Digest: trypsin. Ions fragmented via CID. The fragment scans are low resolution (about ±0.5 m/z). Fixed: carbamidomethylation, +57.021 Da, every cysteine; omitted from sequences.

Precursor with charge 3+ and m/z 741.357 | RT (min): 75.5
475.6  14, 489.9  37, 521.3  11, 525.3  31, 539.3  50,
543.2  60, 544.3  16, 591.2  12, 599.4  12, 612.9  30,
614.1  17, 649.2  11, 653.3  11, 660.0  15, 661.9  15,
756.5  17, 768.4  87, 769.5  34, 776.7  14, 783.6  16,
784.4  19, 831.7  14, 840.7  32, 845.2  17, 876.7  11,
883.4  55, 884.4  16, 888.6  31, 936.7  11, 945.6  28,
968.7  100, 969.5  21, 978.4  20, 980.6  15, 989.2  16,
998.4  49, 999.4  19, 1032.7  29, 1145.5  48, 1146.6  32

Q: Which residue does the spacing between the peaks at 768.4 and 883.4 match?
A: Between the peaks lies a gap of 115.0, matching aspartate (D), for which the residue mass is 115.0.

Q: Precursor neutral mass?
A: The expression (m/z − 1.00728) × 3 evaluates to 2221.049 Da.

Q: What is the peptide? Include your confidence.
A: ASSSNSHLGHVFDDGPAPTGLR, probability 99%

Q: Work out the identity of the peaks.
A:
  489.9 b10++
  539.3 b11++
  543.2 y5
  544.3 y5 13C
  612.9 b12++
  660.0 y19+++
  756.5 b15++
  768.4 y8
  769.5 y8 13C
  776.7 y15++
  784.4 b8
  840.7 b17++
  845.2 y16++
  883.4 y9
  884.4 y9 13C
  888.6 y17++
  945.6 y18++
  978.4 b10
  989.2 y19++
  998.4 y10
  999.4 y10 13C
  1032.7 y20++
  1145.5 y11
  1146.6 y11 13C

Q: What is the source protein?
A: Peptide methionine sulfoxide reductase MsrB (msrB, Q6MPT4, Bdellovibrio bacteriovorus), residues 102 to 123.

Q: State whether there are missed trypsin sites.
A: Zero missed sites.

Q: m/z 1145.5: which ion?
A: What appears at m/z 1145.5 is y11, namely the last 11 residues (FDDGPAPTGLR), charge 1+.

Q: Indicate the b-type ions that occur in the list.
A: b8, b10, b11, b12, b15 and b17.